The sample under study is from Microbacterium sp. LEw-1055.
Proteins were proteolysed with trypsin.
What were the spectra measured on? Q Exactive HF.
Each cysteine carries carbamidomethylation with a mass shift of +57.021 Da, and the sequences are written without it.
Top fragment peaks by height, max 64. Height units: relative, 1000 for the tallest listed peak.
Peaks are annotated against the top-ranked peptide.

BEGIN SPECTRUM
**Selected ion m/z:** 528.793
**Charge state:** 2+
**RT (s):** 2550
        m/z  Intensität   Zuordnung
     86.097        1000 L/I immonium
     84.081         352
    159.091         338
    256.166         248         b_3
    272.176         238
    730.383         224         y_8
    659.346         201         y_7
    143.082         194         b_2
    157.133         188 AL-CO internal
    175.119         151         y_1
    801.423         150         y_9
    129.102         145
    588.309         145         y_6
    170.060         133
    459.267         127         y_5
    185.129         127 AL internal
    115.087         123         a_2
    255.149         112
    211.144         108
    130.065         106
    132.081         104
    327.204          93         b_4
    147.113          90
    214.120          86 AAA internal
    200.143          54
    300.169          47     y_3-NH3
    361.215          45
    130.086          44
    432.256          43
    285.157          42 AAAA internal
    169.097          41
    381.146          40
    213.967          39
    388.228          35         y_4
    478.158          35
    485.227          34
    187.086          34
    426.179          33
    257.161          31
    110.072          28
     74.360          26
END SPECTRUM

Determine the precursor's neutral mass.
The value is 1055.571 Da, the product of (m/z − 1.00728) and 2.

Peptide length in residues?
Peptide length = 12 residues.

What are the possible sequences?
AALAAAEAAAAR
How sure: 99%

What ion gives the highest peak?
m/z 86.097 is identified as L/I immonium, representing the immonium ion of leucine or isoleucine.

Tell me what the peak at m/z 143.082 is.
The peak at m/z 143.082 belongs to b_2, i.e. the first 2 residues (AA), charge 1+.